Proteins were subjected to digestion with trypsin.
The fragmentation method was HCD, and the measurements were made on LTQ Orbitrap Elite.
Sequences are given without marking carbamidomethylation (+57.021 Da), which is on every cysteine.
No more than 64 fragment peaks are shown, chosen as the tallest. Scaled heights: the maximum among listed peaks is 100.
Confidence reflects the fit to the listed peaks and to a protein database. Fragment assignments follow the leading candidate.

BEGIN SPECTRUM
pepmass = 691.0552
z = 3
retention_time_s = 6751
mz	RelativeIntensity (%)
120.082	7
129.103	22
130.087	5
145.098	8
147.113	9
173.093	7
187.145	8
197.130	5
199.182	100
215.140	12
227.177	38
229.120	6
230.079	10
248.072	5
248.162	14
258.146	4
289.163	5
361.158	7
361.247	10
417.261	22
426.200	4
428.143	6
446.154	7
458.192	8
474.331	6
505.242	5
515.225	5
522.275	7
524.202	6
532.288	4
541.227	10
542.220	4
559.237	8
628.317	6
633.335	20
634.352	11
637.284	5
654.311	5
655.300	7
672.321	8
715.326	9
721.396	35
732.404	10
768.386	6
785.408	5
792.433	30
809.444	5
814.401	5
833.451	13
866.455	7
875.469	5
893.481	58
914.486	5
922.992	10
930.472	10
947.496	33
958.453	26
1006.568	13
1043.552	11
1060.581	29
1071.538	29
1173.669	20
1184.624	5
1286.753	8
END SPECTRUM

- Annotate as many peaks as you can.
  {"y1-H2O": 129.103, "y1-NH3": 130.087, "y1": 147.113, "internal-TL-CO": 187.145, "internal-TL-H2O": 197.130, "a2": 199.182, "internal-TL": 215.140, "b2": 227.177, "internal-LD": 229.120, "internal-DN": 230.079, "y3": 417.261, "internal-DNDT": 446.154, "internal-LDND": 458.192, "y9-NH3²⁺": 522.275, "y4": 532.288, "y5": 633.335, "y6": 732.404, "b7-NH3": 768.386, "b7": 785.408, "y7": 833.451, "y15²⁺": 866.455, "y16-NH3²⁺": 914.486, "y16²⁺": 922.992, "y8-NH3": 930.472, "y8": 947.496, "y9-NH3": 1043.552, "y9": 1060.581, "y10": 1173.669, "y11": 1286.753}

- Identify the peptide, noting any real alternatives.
  1. IILDNDTLLLNTVTDNRK (very high)

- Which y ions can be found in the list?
  y1, y3, y4, y5, y6, y7, y8, y9, y10, y11, y15 and y16.